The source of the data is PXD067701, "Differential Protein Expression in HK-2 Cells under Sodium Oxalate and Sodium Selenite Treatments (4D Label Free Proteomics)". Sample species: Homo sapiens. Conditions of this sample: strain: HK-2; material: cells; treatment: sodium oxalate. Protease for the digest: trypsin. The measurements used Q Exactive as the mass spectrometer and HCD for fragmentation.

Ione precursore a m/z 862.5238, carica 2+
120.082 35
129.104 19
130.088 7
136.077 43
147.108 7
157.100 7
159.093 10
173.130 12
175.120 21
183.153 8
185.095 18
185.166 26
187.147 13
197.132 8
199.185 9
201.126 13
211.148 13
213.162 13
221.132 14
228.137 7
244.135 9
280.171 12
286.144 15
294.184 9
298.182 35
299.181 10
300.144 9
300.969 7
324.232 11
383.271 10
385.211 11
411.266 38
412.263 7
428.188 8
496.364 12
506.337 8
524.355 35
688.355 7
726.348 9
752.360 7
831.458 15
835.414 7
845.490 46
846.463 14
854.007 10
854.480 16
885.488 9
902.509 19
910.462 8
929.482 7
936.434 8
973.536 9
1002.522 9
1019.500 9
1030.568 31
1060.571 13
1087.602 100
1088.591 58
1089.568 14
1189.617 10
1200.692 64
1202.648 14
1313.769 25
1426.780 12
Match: SPILLLGGAASTLLQNR
How sure: almost certain, 99%
Not ruled out: none
Chemical formula: C76H134N22O23; Monoisotopic mass: 1722.9992 Da; Share of listed intensity explained: 44%; Organism: Homo sapiens; Measured neutral mass: 1723.033 Da; Specificity: one end was not made by the enzyme; Residues whose order the peaks leave open: S1-P2, S11-N16
Assignments: a2 at 157.10, y1 at 175.12, b2 at 185.10, internal-LGG at 228.14, b3-H2O at 280.17, b3 at 298.18, internal-PIL at 324.23, a4 at 383.27, b4 at 411.27, b5-H2O at 506.34, b5 at 524.36, y7 at 831.46, p-NH3++ at 854.01, y8-NH3 at 885.49, y8 at 902.51, y9 at 973.54, y10 at 1030.57, y11 at 1087.60, y12 at 1200.69, y13 at 1313.77